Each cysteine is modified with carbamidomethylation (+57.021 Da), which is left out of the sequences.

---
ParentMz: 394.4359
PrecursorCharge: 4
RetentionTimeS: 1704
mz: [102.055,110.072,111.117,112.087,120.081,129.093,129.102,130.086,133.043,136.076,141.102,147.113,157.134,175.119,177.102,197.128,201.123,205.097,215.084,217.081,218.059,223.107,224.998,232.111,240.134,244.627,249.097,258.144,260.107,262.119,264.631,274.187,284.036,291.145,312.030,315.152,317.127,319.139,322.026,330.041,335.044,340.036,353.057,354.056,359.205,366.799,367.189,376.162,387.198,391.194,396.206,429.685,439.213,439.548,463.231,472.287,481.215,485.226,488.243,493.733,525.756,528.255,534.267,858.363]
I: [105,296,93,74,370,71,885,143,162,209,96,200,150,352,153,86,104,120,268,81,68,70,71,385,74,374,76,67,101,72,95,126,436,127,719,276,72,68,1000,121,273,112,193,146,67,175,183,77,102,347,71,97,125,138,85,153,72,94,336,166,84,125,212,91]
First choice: CVTDIKNDTHSER (confidence 99%)
Monoisotopic mass: 1573.7155 Da | Matched intensity: 27% | Protein's organism: Mus musculus | Observed mass: 1573.714 Da
Peak identities: {"175.12": "y1 +R", "391.19": "y3 +SE", "528.26": "y4 +H", "264.63": "y4++", "315.15": "y5++ +T", "858.36": "y7 +ND", "429.69": "y7++", "493.73": "y8++ +K", "367.19": "y9+++ +I", "439.21": "y11+++ +TD", "260.11": "b2 +CV", "485.23": "y8-NH3++", "133.04": "a1", "232.11": "a2", "102.06": "immonium E", "110.07": "immonium H", "112.09": "immonium R-NH3", "439.55": "y11+++ M+1"}

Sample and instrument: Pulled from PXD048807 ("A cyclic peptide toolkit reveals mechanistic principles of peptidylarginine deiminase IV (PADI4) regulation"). Organism of origin: Mus musculus. Conditions of this sample: strain: E14 mouse embryonic stem cells; material: cell lysate; genotype: stable expression of human PADI4; extract: cyclic peptide pull-down. Protease used: trypsin. The peptide ions were fragmented by HCD; the mass spectrometer was Q Exactive.